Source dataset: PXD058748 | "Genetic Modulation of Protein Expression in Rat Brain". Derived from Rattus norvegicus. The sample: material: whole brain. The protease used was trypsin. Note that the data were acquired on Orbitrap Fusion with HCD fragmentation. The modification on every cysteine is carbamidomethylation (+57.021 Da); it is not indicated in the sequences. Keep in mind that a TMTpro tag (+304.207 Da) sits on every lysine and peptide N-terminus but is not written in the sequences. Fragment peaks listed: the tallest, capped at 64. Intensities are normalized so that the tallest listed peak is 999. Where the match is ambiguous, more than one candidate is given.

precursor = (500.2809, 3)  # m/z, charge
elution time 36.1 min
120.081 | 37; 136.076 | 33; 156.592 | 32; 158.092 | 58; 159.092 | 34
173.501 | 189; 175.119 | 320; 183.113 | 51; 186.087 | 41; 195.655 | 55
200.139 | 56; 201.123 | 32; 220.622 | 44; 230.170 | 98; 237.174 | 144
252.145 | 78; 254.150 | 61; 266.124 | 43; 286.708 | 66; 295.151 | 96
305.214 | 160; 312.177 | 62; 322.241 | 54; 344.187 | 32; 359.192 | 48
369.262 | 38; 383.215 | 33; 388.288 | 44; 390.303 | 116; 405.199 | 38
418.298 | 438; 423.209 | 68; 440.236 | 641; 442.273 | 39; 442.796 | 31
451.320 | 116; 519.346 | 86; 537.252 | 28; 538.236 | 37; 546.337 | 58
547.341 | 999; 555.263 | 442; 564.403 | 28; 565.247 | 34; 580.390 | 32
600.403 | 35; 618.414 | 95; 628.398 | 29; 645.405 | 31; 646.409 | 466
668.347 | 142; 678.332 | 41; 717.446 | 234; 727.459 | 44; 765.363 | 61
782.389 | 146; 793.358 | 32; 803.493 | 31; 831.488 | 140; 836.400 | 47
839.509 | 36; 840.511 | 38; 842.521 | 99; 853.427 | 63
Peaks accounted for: 156.592 y2++ | 158.092 y1-NH3+ | 175.119 y1+ | 186.087 int(AN) | 220.622 y4++ | 266.124 int(GAH) | 295.151 y2-NH3+ | 305.214 cleaved tag | 312.177 y2+ | 383.215 y3+ | 390.303 a1+ | 418.298 b1+ | 423.209 y4-NH3+ | 440.236 y4+ | 519.346 a2+ | 537.252 y5-H2O+ | 538.236 y5-NH3+ | 547.341 b2+ | 555.263 y5+ | 618.414 a3+ | 628.398 b3-H2O+ | 646.409 b3+ | 668.347 y6+ | 717.446 b4+ | 765.363 y7-NH3+ | 782.389 y7+ | 803.493 a5+ | 831.488 b5+ | 836.400 y8-NH3+ | 853.427 y8+
Proposed sequence: IEVANLDGAHR
Estimated confidence: 0.99
Other candidates: none in contention
Modifications: only the fixed ones; Elemental formula: C58[13C]7H108N18[15N]2O20; Monoisotopic mass: 1497.8224 Da; Precursor error: -1.0 ppm; Explained intensity: 73%; Bonds covered: 10 of 10; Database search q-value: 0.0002; Taxon: Rattus norvegicus; Measured neutral mass: 1497.821 Da; Residues whose order the peaks leave open: none